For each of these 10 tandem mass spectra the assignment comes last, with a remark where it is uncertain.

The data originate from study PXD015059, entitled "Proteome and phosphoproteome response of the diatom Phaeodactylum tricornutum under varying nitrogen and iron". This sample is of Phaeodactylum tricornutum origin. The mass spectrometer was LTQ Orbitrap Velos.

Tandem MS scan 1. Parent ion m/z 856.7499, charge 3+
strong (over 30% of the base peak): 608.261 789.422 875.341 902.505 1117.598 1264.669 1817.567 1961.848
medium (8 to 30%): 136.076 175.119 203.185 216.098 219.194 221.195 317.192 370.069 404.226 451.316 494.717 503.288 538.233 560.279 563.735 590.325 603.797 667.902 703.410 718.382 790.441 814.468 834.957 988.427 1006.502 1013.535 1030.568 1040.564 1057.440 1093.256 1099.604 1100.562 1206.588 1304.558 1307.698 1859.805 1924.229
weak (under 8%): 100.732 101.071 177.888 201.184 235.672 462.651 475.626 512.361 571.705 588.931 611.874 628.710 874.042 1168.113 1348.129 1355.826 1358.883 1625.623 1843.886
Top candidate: unidentified

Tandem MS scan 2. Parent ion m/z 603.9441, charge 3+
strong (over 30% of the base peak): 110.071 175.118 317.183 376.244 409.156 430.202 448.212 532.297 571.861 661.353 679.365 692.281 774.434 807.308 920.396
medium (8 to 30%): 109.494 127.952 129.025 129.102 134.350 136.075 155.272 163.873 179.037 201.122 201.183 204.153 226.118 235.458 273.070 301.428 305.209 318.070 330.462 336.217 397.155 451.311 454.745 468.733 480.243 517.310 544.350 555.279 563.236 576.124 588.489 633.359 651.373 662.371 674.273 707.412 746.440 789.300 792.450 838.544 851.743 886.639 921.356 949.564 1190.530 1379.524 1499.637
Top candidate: (+304.21)-AS(+79.97)SFLLDEDSGER - 75%; alternatively (+304.21)-ASS(+79.97)FLLDEDSGER - 25%
Too few site-determining ions to place the modification firmly.
Fragment annotation for the leading candidate: 175.12 y1, 448.21 y4, 563.24 y5, 692.28 y6, 807.31 y7, 920.40 y8, 376.24 b1, 430.20 y4-H2O, 674.27 y6-H2O, 789.30 y7-H2O, 532.30 b3-H3PO4, 679.37 b4-H3PO4, 792.45 b5-H3PO4, 305.21 whole tag

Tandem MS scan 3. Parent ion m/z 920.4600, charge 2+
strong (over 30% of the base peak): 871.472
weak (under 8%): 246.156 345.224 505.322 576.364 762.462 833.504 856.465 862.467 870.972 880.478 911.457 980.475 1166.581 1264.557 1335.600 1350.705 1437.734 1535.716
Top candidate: (+304.21)-SLASVASYS(+79.97)SASVAR - 25%; alternatively (+304.21)-SLASVASYSS(+79.97)ASVAR - 25%; alternatively (+304.21)-SLASVAS(+79.97)YSSASVAR - 25%; alternatively (+304.21)-SLASVASYSSAS(+79.97)VAR - 20%
Too few site-determining ions to place the modification firmly.
Fragment annotation for the leading candidate: 246.16 y2, 345.22 y3, 1264.56 y12, 1335.60 y13, 576.36 b3, 762.46 b5, 833.50 b6, 980.48 y10-H3PO4, 1166.58 y12-H3PO4, 1350.71 y14-H3PO4, 871.47 p-H3PO4 2+, 911.46 p-H2O 2+

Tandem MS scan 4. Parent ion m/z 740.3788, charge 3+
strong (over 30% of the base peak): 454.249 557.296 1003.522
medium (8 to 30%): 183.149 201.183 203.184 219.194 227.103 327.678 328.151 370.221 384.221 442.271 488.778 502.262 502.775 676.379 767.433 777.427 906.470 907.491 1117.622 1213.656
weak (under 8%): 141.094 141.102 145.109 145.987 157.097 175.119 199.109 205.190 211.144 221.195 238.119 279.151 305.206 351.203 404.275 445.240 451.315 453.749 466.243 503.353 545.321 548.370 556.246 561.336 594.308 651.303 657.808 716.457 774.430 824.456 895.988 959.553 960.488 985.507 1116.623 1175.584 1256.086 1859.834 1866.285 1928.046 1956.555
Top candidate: (+304.21)-HDPIGT(+79.97)PLPETPIYQR picked at isotope +1 - 99%
Theoretical neutral mass: 2217.1138 Da; Matched intensity: 69%; Order taken from the database: P12-I13, Y14-Q15
Fragment annotation: 175.12 y1, 466.24 y3, 676.38 y5, 777.43 y6, 906.47 y7, 1003.52 y8, 502.26 y8 2+, 1116.62 y9, 1213.66 y10, 442.27 b1, 557.30 b2, 279.15 b2 2+, 327.68 b3 2+, 767.43 b4, 384.22 b4 2+, 824.46 b5, 985.51 y8-H2O, 907.49 b6-H3PO4, 454.25 b6-H3PO4 2+, 502.78 b7-H3PO4 2+, 1117.62 b8-H3PO4, 183.15 int. PI-CO, 199.11 int. TP, 211.14 int. PI, 227.10 int. PE, 328.15 int. PET

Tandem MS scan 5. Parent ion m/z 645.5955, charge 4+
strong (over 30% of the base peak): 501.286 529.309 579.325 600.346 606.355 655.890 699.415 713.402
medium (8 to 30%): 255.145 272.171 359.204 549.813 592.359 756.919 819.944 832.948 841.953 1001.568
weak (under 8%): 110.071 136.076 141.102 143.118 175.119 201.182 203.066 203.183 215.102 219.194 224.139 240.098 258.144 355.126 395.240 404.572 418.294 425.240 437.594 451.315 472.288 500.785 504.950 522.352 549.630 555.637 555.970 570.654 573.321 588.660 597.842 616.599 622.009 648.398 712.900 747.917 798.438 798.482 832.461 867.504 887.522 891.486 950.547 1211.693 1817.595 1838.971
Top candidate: not identified

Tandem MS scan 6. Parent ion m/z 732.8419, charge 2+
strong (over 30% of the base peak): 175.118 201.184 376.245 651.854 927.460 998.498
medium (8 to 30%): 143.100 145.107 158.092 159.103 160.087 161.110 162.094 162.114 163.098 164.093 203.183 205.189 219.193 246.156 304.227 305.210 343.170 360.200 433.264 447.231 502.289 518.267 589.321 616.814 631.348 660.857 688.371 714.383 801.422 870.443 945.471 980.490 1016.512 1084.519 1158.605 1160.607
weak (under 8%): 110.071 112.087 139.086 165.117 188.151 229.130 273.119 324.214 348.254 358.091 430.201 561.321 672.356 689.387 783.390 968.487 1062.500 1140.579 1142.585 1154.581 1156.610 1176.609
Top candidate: (+304.21)-AGS(+79.97)SM(+15.99)LASNAR - 75%; alternatively (+304.21)-AGSS(+79.97)M(+15.99)LASNAR - 25%
Too few site-determining ions to place the modification firmly.
Fragment annotation for the leading candidate: 175.12 y1, 246.16 y2, 360.20 y3, 447.23 y4, 518.27 y5, 631.35 y6, 376.25 b1, 433.26 b2, 158.09 y1-NH3, 229.13 y2-NH3, 343.17 y3-NH3, 430.20 y4-NH3, 714.38 y7-CH4SO, 801.42 y8-CH4SO, 502.29 b3-H3PO4, 589.32 b4-H3PO4, 348.25 a1, 273.12 int. ASN, 112.09 imm. R-NH3, 305.21 whole tag

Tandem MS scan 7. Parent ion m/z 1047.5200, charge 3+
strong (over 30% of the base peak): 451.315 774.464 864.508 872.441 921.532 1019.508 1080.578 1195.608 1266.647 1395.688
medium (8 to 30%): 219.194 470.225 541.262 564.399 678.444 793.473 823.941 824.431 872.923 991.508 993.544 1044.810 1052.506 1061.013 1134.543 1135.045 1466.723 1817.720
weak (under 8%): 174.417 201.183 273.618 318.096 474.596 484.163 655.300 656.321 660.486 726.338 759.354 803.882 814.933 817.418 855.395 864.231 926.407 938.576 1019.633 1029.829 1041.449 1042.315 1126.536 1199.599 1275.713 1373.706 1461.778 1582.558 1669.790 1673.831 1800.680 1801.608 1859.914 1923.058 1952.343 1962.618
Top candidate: no reliable match

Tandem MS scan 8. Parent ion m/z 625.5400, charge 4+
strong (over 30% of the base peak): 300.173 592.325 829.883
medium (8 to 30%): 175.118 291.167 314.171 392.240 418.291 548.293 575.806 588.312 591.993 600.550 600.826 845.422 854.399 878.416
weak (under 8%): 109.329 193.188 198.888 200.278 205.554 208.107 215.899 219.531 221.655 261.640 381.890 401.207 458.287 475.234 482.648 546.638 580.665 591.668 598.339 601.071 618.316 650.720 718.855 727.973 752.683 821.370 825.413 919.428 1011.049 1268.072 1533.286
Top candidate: unidentified

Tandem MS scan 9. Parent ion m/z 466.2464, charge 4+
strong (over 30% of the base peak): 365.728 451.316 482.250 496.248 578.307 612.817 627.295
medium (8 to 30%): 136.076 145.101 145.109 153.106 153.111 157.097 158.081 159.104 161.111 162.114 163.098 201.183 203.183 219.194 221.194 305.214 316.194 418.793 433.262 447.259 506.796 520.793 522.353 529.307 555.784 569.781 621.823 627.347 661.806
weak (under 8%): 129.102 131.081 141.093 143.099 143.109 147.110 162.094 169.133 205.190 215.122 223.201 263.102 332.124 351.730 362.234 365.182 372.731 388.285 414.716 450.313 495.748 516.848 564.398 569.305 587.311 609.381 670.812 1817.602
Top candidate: (+304.21)-RTS(+79.97)VYFDSAK(+304.21) - 80%; alternatively (+304.21)-RT(+79.97)SVYFDSAK(+304.21) - 20%
Too few site-determining ions to place the modification firmly.
Fragment annotation for the leading candidate: 451.32 y1, 522.35 y2, 609.38 y3, 365.18 b3 2+, 414.72 b4 2+, 496.25 b5 2+, 569.78 b6 2+, 627.30 b7 2+, 670.81 b8 2+, 316.19 b3-H3PO4 2+, 365.73 b4-H3PO4 2+, 447.26 b5-H3PO4 2+, 520.79 b6-H3PO4 2+, 578.31 b7-H3PO4 2+, 621.82 b8-H3PO4 2+, 661.81 b8-H2O 2+, 263.10 int. FD, 136.08 imm. Y, 305.21 whole tag

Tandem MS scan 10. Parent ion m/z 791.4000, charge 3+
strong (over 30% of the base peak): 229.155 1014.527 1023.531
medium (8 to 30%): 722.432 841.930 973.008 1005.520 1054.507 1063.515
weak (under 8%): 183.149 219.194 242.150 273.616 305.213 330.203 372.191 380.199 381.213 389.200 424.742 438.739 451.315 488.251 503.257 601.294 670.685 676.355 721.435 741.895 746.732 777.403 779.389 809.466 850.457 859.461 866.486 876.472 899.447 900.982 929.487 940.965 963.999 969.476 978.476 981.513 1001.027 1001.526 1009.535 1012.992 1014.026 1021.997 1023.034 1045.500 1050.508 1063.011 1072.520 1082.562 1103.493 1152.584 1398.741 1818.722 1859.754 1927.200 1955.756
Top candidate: (+304.21)-SASGS(+79.97)TVEFK(+304.21)DTGSTPI - 50%; alternatively (+304.21)-SAS(+79.97)GSTVEFK(+304.21)DTGSTPI - 20%; alternatively (+304.21)-SASGST(+79.97)VEFK(+304.21)DTGSTPI - 15%; alternatively (+304.21)-S(+79.97)ASGSTVEFK(+304.21)DTGSTPI - 15%
Too few site-determining ions to place the modification firmly.
Fragment annotation for the leading candidate: 229.16 y2, 330.20 y3, 1398.74 y10, 1103.49 b8, 841.93 b10 2+, 899.45 b11 2+, 978.48 b13 2+, 1022.00 b14 2+, 1072.52 b15 2+, 676.36 b5-H3PO4, 777.40 b6-H3PO4, 876.47 b7-H3PO4, 1005.52 b8-H3PO4, 1152.58 b9-H3PO4, 850.46 b11-H3PO4 2+, 900.98 b12-H3PO4 2+, 940.97 b12-H2O 2+, 929.49 b13-H3PO4 2+, 969.48 b13-H2O 2+, 973.01 b14-H3PO4 2+, 1012.99 b14-H2O 2+, 1023.53 b15-H3PO4 2+, 1063.52 b15-H2O 2+, 305.21 whole tag